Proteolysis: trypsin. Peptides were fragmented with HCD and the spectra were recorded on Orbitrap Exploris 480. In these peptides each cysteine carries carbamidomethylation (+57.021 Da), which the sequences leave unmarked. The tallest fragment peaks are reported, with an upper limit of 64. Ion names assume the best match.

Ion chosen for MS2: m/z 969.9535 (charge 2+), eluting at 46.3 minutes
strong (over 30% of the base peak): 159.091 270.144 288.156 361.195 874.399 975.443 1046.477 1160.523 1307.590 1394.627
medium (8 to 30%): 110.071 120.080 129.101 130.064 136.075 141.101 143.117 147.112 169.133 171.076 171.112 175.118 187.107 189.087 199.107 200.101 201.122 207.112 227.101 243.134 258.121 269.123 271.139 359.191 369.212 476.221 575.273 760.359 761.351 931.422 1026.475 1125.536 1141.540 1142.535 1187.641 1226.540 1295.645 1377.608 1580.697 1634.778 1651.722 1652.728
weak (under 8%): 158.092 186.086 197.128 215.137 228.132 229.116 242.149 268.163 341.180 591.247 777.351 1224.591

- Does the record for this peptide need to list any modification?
  No, there is none to report.

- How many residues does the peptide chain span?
  It contains 17 residues.

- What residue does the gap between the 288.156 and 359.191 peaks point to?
  Between the peaks lies a gap of 71.035, matching alanine (A), for which the residue mass is 71.037.

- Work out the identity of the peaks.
  y1+ +R at 175.12; y2+ +W at 361.20; y3+ +D at 476.22; y4+ +D at 591.25; y6+ +SV at 777.35; y7+ +P at 874.40; y8+ +T at 975.44; y9+ +A at 1046.48; y10+ +N at 1160.52; y11+ +F at 1307.59; y12+ +S at 1394.63; y13+ +W at 1580.70; y14+ +A at 1651.72; b2+ +TS at 189.09; b3+ +V at 288.16; b4+ +A at 359.19; y1-NH3+ at 158.09; y12-NH3+ at 1377.61; b2-H2O+ at 171.08; b3-H2O+ at 270.14; b4-H2O+ at 341.18; b7-H2O+ at 761.35; internal VA-CO at 143.12; internal VA at 171.11; internal NA at 186.09; internal SV at 187.11; internal TP at 199.11; internal AW at 258.12; Imm-F at 120.08; Imm-W at 159.09; y14+ isotope at 1652.73

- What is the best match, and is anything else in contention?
  TSVAWSFNATPSVDDWR [high]